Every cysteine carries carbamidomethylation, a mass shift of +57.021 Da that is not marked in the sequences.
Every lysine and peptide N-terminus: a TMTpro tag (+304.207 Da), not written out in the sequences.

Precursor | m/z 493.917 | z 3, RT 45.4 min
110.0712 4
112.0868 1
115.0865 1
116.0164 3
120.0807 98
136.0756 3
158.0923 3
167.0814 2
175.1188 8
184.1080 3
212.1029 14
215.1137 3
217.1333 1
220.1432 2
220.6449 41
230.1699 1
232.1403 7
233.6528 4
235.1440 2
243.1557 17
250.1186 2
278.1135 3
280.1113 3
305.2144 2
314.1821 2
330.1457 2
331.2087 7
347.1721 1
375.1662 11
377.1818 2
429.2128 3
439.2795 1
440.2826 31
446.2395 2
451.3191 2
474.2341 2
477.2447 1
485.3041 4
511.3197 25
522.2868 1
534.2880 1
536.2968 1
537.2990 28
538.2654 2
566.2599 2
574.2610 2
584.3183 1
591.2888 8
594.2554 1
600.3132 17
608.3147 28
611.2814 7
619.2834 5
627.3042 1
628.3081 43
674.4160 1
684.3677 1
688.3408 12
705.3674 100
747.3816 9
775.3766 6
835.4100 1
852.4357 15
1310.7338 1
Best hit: YCFPNYVGR [almost certain, 99%]
Formula: C62[13C]7H99N15[15N]2O17S; Intensity explained: 71%
Peak annotations:
110.0712 4 ?
112.0868 1 imm R-NH3
115.0865 1 ?
116.0164 3 ?
120.0807 98 imm F
136.0756 3 imm Y
158.0923 3 y1-NH3
167.0814 2 ?
175.1188 8 y1
184.1080 3 internal PN-CO
212.1029 14 internal PN
215.1137 3 y2-NH3
217.1333 1 ?
220.1432 2 ?
220.6449 41 ?
230.1699 1 ?
232.1403 7 y2
233.6528 4 ?
235.1440 2 ?
243.1557 17 ?
250.1186 2 internal NY-CO
278.1135 3 internal NY
280.1113 3 ?
305.2144 2 tag ion
314.1821 2 y3-NH3
330.1457 2 ?
331.2087 7 y3
347.1721 1 ?
375.1662 11 internal PNY
377.1818 2 internal NYV
429.2128 3 ?
439.2795 1 ?
440.2826 31 a1
446.2395 2 ?
451.3191 2 ?
474.2341 2 internal PNYV
477.2447 1 y4-NH3
485.3041 4 ?
511.3197 25 ?
522.2868 1 ?
534.2880 1 ?
536.2968 1 ?
537.2990 28 ?
538.2654 2 ?
566.2599 2 ?
574.2610 2 ?
584.3183 1 ?
591.2888 8 y5-NH3
594.2554 1 ?
600.3132 17 a2
608.3147 28 y5
611.2814 7 ?
619.2834 5 ?
627.3042 1 ?
628.3081 43 b2
674.4160 1 ?
684.3677 1 ?
688.3408 12 y6-NH3
705.3674 100 y6
747.3816 9 a3
775.3766 6 b3
835.4100 1 y7-NH3
852.4357 15 y7
1310.7338 1 ?

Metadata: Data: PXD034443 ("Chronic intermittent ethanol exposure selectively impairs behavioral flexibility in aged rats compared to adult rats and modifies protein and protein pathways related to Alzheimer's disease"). Taxonomy: Rattus norvegicus. Recorded for this sample: material: hippocampus; time: young adult (8 weeks old at start); tmt mix: ethanol gavage and water gavage rats; fraction: 13. The peptides result from digestion with trypsin. Spectra from Q Exactive HF.